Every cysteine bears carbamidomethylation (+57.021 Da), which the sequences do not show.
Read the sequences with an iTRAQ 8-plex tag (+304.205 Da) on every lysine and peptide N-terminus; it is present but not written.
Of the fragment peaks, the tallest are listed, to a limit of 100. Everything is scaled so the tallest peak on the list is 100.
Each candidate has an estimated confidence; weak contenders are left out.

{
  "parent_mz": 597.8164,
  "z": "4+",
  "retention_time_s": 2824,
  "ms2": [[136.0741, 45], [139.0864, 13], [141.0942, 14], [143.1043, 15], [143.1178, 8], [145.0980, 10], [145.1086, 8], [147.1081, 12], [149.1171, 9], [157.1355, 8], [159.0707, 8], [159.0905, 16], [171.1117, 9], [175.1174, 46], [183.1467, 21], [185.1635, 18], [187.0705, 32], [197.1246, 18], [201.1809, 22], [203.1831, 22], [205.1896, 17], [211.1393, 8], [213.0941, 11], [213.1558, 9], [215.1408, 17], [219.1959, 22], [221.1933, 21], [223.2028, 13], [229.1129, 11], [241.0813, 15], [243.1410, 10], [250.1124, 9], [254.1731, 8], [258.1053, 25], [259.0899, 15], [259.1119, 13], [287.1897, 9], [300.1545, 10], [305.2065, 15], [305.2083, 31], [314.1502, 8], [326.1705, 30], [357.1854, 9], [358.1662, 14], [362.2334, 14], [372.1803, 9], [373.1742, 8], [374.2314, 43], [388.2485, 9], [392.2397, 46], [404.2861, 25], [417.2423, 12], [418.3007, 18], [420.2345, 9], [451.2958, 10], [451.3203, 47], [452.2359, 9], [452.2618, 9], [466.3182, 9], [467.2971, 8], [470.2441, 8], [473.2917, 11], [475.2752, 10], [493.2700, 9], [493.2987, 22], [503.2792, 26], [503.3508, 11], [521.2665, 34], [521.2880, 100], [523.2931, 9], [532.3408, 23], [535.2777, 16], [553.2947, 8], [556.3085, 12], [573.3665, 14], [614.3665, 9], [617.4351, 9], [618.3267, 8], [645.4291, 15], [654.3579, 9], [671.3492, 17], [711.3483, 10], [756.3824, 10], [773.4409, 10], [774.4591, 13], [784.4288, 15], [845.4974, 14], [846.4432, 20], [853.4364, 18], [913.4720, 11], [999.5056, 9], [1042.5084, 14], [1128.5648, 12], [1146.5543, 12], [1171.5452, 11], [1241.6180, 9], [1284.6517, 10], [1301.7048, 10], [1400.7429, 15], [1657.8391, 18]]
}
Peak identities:
b2	521.2880
y1	175.1174
b1	392.2397
y8-H2O 2+	521.2665
int(PLD)	326.1705
b2-H2O	503.2792
a2	493.2987
b5	846.4432
y14	1657.8391
y5-NH3	671.3492
y11	1400.7429
y6-NH3	784.4288
y8-NH3	1042.5084
y7-NH3	913.4720
y9-NH3	1171.5452
int(LDA)	300.1545
y10-NH3	1284.6517
y14 3+	553.2947
Peptide matches:
#1 SEPLDAAVIEEELDELRR, 0.90
Elemental formula: C95[13C]7H170N27[15N]O37 | Mass error: -5.1 ppm | Share of listed intensity explained: 28% | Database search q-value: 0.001 | Species: Felis catus | Observed mass: 2387.236 Da | Residues whose order the peaks leave open: P3-L4, V8-R17

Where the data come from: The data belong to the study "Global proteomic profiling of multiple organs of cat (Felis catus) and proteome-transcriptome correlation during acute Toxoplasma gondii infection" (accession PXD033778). This sample is of Felis catus origin. Experimental condition: time: 7 days post-infection. Digestion of the proteins employed trypsin. The data come from TripleTOF 5600.